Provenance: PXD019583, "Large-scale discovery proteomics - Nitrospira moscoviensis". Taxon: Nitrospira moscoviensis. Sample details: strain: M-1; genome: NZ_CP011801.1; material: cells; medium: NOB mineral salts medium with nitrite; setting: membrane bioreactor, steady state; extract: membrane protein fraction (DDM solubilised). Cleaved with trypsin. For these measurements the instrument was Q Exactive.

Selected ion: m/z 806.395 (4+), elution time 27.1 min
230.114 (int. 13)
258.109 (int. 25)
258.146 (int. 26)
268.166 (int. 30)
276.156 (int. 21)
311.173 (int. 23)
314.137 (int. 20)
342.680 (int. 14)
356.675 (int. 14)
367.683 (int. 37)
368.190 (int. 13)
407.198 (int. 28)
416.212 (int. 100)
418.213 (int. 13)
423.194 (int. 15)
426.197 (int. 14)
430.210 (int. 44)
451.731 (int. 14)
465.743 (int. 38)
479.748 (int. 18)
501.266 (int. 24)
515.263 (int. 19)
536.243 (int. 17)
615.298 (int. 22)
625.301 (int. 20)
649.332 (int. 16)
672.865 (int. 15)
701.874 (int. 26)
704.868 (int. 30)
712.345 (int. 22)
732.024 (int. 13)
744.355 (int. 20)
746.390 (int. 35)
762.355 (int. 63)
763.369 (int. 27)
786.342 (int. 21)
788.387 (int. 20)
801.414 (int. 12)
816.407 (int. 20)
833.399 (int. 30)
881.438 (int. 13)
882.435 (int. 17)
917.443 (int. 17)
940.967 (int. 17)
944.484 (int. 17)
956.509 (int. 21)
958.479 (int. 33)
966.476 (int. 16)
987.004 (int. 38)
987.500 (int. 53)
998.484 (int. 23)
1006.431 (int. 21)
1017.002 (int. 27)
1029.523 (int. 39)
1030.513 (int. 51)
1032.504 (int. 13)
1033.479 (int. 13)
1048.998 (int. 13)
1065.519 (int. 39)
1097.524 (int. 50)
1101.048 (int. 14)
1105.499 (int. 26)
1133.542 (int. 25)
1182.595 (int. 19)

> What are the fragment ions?
y2-H2O = 258.146 | internal PVA = 268.166 | y2 = 276.156 | internal PTD = 314.137 | y3 = 407.198 | b7²⁺ = 430.210 | b8²⁺ = 479.748 | b9²⁺ = 515.263 | y4 = 536.243 | b5 = 615.298 | y5 = 649.332 | y11-CH4SO²⁺ = 672.865 | y11²⁺ = 704.868 | y18³⁺ = 732.024 | b6-H2O = 744.355 | b6 = 762.355 | y14-H2O²⁺ = 881.438 | y15²⁺ = 940.967 | b8 = 958.479 | y16-CH4SO²⁺ = 966.476 | y16²⁺ = 998.484 | y17-CH4SO²⁺ = 1017.002 | b9 = 1029.523 | y17²⁺ = 1048.998 | y18²⁺ = 1097.524 | y20²⁺ = 1182.595

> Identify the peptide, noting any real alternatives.
HKEGYFPVAPTDTQQDIRTEM(ox)ILEMEK - firm

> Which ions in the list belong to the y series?
y2, y3, y4, y5, y11, y15, y16, y17, y18 and y20.

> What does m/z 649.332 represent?
The identity of the m/z 649.332 peak is y5: the last 5 residues (LEMEK), charge 1+.